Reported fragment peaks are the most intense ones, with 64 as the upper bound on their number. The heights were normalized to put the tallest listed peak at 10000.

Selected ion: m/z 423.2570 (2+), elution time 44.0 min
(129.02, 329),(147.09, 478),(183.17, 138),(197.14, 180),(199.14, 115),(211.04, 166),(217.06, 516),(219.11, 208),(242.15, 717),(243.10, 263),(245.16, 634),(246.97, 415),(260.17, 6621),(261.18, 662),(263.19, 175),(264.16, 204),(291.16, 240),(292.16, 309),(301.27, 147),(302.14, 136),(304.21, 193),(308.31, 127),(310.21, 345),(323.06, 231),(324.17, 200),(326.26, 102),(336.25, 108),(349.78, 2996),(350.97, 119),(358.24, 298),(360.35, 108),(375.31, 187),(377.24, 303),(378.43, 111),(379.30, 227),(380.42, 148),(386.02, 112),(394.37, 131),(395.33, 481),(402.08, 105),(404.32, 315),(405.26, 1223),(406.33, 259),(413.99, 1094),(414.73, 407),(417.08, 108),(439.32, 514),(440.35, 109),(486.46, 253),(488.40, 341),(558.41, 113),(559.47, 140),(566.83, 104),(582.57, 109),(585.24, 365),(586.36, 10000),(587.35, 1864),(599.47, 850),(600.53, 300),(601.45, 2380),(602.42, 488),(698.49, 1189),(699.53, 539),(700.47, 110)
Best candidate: FPLIDIK 99%
Molecular formula: C42H68N8O10
Monoisotopic mass: 844.5058 Da
Error: -7.6 ppm
Matched intensity: 68%
Stretches of unproven order: I4-D5
Peak identities:
ion	m/z
y1	147.09
y2	260.17
y4	488.40
y5	601.45
y6	698.49
y6++	349.78
b2	245.16
b5	586.36
y2-H2O	242.15
p-H2O++	413.99
b5 M+1	587.35
y5 M+1	602.42

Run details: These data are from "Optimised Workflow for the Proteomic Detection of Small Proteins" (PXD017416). Sample species: Bacillus subtilis subsp. subtilis str. 168. The peptides result from digestion with trypsin. MS/MS fragmentation: CID. Fragment tolerance: 0.5 m/z.